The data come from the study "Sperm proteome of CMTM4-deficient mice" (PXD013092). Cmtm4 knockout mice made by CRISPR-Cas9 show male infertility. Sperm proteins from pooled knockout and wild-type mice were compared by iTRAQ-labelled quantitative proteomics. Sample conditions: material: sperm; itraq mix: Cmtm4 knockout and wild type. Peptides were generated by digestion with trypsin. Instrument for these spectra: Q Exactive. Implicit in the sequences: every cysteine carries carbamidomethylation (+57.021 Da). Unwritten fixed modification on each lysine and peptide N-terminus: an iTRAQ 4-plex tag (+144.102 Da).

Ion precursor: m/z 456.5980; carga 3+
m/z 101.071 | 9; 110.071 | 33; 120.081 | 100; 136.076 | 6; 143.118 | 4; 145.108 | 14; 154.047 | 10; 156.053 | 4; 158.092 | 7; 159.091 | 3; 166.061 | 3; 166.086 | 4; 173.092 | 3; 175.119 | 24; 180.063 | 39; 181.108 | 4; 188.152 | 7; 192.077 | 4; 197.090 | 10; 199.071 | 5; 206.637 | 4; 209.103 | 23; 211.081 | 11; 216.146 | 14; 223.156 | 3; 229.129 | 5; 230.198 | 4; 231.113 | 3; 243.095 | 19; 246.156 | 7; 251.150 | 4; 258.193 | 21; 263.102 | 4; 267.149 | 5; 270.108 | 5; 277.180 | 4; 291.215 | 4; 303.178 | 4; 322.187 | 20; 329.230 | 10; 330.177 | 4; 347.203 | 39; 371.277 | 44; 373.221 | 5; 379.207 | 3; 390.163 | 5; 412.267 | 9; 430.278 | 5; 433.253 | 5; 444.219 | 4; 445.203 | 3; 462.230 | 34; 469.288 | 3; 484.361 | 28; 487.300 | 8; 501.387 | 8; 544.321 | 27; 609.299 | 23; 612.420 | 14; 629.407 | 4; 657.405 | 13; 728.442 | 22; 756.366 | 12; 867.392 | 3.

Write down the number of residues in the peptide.
The peptide is 10 residues long.

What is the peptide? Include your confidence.
* ILIQFFDTAR 0.99

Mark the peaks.
immonium Q (101.071); immonium F (120.081); intact tag (145.108); y1-NH3 (158.092); int TA (173.092); y1 (175.119); y2-NH3 (229.129); a1 (230.198); y2 (246.156); b1 (258.193); int FD (263.102); y3-NH3 (330.177); y3 (347.203); b2 (371.277); y4-H2O (444.219); y4-NH3 (445.203); y4 (462.230); b3 (484.361); y5 (609.299); b4 (612.420); y6 (756.366); y7-NH3 (867.392)